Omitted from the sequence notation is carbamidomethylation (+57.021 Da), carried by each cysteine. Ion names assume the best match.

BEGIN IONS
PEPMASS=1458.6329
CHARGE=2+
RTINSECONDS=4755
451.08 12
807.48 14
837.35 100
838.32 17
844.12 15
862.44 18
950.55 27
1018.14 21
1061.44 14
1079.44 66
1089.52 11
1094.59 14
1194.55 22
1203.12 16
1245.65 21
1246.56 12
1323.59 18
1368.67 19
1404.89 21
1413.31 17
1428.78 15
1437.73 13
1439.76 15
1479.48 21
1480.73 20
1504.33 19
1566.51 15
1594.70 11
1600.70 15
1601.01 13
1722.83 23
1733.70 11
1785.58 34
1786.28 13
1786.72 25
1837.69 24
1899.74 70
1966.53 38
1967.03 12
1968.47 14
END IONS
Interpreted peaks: 451.08 y3 | 837.35 y6 | 1079.44 y8 | 1194.55 y9 | 1323.59 y10 | 1437.73 y11 | 1600.70 y12 | 1785.58 y14 | 1899.74 y15 | 1245.65 b12 | 1479.48 b14 | 1722.83 b16 | 1837.69 b17 | 1966.53 b18 | 1061.44 y8-H2O | 862.44 b9-H2O | 950.55 y7 or y15(2+) | 838.32 y6 M+1 | 1246.56 b12 M+1
Shortlist:
1. VAGSTTTYVHNNAYNEDELPECFER	0.90
Modifications: only the fixed ones | Theoretical neutral mass: 2915.2668 Da | Error: -5.3 ppm | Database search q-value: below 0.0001 | Species: Prymnesium parvum | Neutral mass: 2915.251 Da | Order not shown by the fragments: V1-H10, P20-C22, F23-R25

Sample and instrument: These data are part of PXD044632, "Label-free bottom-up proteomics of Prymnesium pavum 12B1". Species sampled: Prymnesium parvum. Experimental condition: strain: 12B1; material: lyophilized cell pellet; extract: tryptic peptides (urea/SDS lysate). Enzymatic digestion was performed using trypsin. Spectra were recorded on Orbitrap Fusion using CID fragmentation. Expect fragment mass errors of up to 0.5 m/z.